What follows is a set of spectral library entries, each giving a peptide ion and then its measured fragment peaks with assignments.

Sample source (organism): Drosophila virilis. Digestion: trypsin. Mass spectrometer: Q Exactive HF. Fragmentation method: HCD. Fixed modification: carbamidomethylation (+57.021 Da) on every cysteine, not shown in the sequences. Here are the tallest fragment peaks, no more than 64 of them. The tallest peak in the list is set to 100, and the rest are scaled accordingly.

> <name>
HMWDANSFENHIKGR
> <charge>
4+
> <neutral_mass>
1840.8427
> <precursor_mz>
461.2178
# m/z | intensidad | asignación
130.0655 | 26.34 | 
134.9934 | 9.33 | 
144.0480 | 16.03 | 
164.7038 | 5.93 | 
175.1191 | 25.73 | y_1
176.0207 | 6.22 | 
178.0539 | 16.99 | 
193.1091 | 34.99 | 
201.1242 | 15.50 | 
207.1136 | 27.49 | 
210.0268 | 16.76 | 
217.8398 | 7.34 | 
232.1418 | 39.97 | y_2
233.1654 | 26.46 | 
241.1114 | 7.09 | a_2
249.1248 | 7.12 | int(FE-CO)
252.1097 | 7.08 | int(NH)
269.1075 | 67.38 | b_2
277.1195 | 19.69 | int(FE)
296.0393 | 6.90 | 
303.4375 | 30.35 | 
305.6933 | 26.25 | y_5^2+
308.1206 | 7.28 | 
341.0191 | 5.50 | 
343.2071 | 6.23 | y_3-NH3
354.2028 | 6.91 | y_6-NH3^2+
359.0296 | 72.22 | 
360.2356 | 61.62 | y_3
362.7169 | 20.67 | y_6^2+
363.1432 | 9.09 | int(ENH-H2O)
381.1517 | 8.12 | int(ENH)
409.7159 | 16.32 | 
418.2304 | 22.18 | y_7-H2O^2+
418.7272 | 23.74 | y_7-NH3^2+
427.2347 | 36.72 | y_7^2+
429.0886 | 46.88 | 
433.1567 | 6.04 | int(MWD)
441.1563 | 16.31 | 
445.1232 | 6.65 | 
448.7531 | 7.57 | 
455.1872 | 18.65 | b_3
473.3208 | 41.46 | y_4
492.2561 | 6.26 | y_8-NH3^2+
498.2840 | 7.62 | 
500.7720 | 36.67 | y_8^2+
535.7727 | 6.82 | y_9-NH3^2+
544.2875 | 33.69 | y_9^2+
553.3569 | 6.55 | 
553.7992 | 18.36 | 
561.2747 | 6.76 | 
562.8048 | 16.55 | 
570.2131 | 100.00 | b_4
584.2843 | 7.77 | 
592.7992 | 23.99 | y_10-NH3^2+
593.2927 | 5.44 | 
601.3110 | 7.79 | y_10^2+
610.3822 | 24.85 | y_5
636.3364 | 16.77 | 
641.2484 | 31.74 | b_5
724.4237 | 21.44 | y_6
797.4255 | 30.93 | 
853.4675 | 15.82 | y_7
896.4962 | 25.83 | 
1324.6670 | 5.96 | 
Chance of being right: 99%